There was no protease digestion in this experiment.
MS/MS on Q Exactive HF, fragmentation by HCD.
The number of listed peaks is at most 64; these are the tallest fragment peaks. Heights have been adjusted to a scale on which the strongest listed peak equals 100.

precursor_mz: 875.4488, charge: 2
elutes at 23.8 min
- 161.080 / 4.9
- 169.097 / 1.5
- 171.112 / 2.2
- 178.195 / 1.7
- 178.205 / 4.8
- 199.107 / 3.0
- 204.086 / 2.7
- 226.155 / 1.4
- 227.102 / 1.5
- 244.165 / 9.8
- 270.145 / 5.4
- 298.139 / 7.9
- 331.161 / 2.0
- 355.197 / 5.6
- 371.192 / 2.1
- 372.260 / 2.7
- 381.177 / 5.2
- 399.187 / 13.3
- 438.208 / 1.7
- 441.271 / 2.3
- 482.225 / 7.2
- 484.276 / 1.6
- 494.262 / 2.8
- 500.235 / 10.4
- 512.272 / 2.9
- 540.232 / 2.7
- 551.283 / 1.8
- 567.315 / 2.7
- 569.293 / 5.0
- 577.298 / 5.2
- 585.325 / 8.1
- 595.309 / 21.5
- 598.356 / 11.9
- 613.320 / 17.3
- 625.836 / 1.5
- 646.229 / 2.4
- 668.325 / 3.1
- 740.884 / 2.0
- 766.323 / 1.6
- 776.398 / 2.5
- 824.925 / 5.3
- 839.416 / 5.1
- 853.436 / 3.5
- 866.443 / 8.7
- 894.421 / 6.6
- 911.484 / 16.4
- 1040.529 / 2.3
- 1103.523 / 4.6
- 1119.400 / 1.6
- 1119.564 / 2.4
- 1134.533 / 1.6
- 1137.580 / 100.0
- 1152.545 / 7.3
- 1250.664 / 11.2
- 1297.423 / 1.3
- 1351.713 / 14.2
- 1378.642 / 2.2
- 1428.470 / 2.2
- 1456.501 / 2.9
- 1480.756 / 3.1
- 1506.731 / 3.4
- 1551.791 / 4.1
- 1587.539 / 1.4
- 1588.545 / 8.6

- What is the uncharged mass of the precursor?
  It is 1748.883 Da, since (m/z − 1.00728) × 2 gives that value.

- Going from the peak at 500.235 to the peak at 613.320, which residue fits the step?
  Subtraction gives 113.085, which matches the residue mass of leucine or isoleucine (L/I) (113.084).

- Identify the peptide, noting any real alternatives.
  TPAETLPEPSEPEKPK
Match probability: 99%

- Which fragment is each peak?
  {"244.17": "y2", "372.26": "y3", "598.36": "y5", "911.48": "y8", "1040.53": "y9", "1137.58": "y10", "569.29": "y10^2+", "1250.66": "y11", "625.84": "y11^2+", "1351.71": "y12", "1480.76": "y13", "740.88": "y13^2+", "1551.79": "y14", "776.40": "y14^2+", "824.93": "y15^2+", "199.11": "b2", "270.15": "b3", "399.19": "b4", "500.24": "b5", "613.32": "b6", "839.42": "b8", "1152.55": "b11", "1378.64": "b13", "1506.73": "b14", "226.16": "y2-18", "484.28": "y4-17", "1119.56": "y10-18", "381.18": "b4-18", "482.23": "b5-18", "595.31": "b6-18", "1134.53": "b11-18", "171.11": "a2", "371.19": "a4", "585.33": "a6", "866.44": "prec-18^2+", "169.10": "internal-PA", "227.10": "internal-PE", "298.14": "internal-PAE", "355.20": "internal-PEK", "512.27": "internal-PAETL", "540.23": "internal-PEPSE", "668.33": "internal-PSEPEK"}

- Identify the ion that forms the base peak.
  m/z 1137.580 = y10; the last 10 residues (PEPSEPEKPK), charge 1+.

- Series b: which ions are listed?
  b2, b3, b4, b5, b6, b8, b11, b13 and b14.

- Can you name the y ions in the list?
  y2, y3, y5, y8, y9, y10, y11, y12, y13, y14 and y15.